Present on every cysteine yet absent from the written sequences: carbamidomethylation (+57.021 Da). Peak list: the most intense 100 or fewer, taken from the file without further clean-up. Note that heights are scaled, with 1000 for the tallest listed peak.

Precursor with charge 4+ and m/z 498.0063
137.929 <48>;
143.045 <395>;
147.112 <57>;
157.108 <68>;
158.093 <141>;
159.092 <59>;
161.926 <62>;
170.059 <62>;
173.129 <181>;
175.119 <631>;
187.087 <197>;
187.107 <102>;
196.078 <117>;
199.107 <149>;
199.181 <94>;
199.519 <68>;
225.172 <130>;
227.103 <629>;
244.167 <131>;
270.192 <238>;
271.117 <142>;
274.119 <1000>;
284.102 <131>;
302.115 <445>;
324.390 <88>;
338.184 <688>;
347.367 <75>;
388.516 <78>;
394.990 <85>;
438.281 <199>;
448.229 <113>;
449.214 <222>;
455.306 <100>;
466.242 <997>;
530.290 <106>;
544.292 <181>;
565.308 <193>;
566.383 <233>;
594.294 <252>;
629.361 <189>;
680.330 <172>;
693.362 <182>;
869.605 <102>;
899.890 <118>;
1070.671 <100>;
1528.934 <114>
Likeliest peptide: RLPAKPEVSSDEDVQYR
ID confidence: near certain, 99%
Alternatives: none
Modified residues: none; Elemental formula: C85H137N25O30; Monoisotopic mass: 1987.9963 Da; Intensity explained: 40%; Bond coverage: 8 of 16; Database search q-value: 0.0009
Explained peaks: 157.108: y1-H2O; 158.093: y1-NH3; 175.119: y1; 270.192: b2; 338.184: y2; 438.281: b4; 448.229: y3-H2O; 449.214: y3-NH3; 466.242: y3; 565.308: y4; 566.383: b5; 680.330: y5

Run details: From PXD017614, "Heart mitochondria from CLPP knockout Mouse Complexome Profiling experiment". The sample originates from Mus musculus. Conditions of this sample: material: heart mitochondria; extract: digitonin, BN-PAGE gel slices. Proteins were proteolysed with trypsin. The instrument in this experiment was Q Exactive. The software merged each recognised isotope cluster into one peak at charge 1.